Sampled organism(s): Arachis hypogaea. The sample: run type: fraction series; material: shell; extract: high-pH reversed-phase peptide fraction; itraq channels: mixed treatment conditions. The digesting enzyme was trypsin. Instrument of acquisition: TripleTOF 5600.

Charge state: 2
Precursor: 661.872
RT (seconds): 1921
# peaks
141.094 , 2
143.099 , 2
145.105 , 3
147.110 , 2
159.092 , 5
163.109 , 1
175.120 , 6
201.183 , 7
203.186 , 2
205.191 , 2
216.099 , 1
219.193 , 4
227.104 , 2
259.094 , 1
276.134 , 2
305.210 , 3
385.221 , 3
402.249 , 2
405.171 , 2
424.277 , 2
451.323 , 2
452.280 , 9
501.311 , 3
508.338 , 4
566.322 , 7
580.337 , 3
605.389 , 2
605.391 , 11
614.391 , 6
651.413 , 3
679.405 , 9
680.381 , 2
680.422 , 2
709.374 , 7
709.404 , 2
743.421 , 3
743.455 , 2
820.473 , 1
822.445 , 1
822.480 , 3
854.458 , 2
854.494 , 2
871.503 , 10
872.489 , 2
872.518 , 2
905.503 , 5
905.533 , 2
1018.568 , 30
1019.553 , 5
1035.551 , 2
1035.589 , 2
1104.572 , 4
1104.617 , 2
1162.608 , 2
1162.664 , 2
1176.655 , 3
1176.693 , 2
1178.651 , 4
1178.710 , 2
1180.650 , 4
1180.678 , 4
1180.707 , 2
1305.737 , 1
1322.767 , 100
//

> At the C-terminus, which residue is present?
R, arginine.

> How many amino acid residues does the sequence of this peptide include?
8 amino acid residues.

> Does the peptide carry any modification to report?
The answer is yes: an iTRAQ 8-plex tag on the N-terminus.

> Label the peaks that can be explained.
175.120: y1 +R
402.249: y3 +NI
501.311: y4 +V
614.391: y5 +I
743.455: y6 +E
871.503: y7 +Q
452.280: b1 +(+304.21)-F
580.337: b2 +Q
709.374: b3 +E
822.480: b4 +I
1035.589: b6 +VN
385.221: y3-NH3
854.458: y7-NH3
1018.568: b6-NH3

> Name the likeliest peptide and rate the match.
(+304.21)-FQEIVNIR
Reliability: 0.99